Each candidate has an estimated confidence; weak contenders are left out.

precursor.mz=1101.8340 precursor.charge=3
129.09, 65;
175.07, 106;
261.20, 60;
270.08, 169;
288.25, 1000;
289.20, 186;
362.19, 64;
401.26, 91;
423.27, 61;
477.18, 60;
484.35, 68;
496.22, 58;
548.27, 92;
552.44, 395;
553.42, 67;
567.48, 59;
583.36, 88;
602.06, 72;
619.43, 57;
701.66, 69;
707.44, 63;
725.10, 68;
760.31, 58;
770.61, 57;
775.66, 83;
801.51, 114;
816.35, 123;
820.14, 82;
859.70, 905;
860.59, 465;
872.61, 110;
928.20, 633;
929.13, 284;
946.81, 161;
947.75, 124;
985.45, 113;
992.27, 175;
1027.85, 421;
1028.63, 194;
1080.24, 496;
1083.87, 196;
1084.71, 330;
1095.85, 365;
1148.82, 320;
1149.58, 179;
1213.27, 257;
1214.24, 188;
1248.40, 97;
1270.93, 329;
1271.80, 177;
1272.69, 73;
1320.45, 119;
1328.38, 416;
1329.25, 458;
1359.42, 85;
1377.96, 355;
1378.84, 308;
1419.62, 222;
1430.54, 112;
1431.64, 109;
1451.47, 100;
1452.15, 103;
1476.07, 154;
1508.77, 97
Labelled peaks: y1 (175.07), y2 (288.25), y8 (992.27), y23^2 (1329.25), y25^2 (1452.15), b4 (401.26), b5 (548.27), b11 (1248.40), b26^2 (1451.47), b13-17 (1430.54), a6 (619.43), a13 (1419.62), b3-18 or y2-18 (270.08), y26^2 or b27^2 (1508.77), parent-18^3 (1095.85), b13-17 isotope (1431.64)
Match: ASEIM(ox)VDDEELAQHPATTEDIRVCCQDIR (very strong, 99%)
Precursor mass error: -1.6 ppm | Intensity explained: 26% | Source protein: pre-rRNA 2'-O-ribose RNA methyltransferase FTSJ3 (FTSJ3, Q8IY81) | Position in protein: 270-298

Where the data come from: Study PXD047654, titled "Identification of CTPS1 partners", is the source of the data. Sample organism: Homo sapiens. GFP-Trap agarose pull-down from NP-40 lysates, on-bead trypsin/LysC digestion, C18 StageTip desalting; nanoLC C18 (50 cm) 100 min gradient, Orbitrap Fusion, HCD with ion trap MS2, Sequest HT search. Sample details: strain: HEK293T; material: cells; extract: GFP-Trap immunoprecipitate, on-bead tryptic digest. Enzyme used for proteolysis: trypsin. For these measurements the instrument was Orbitrap Fusion and fragmentation was done by HCD. MS2 resolution: low (0.5 m/z tolerance).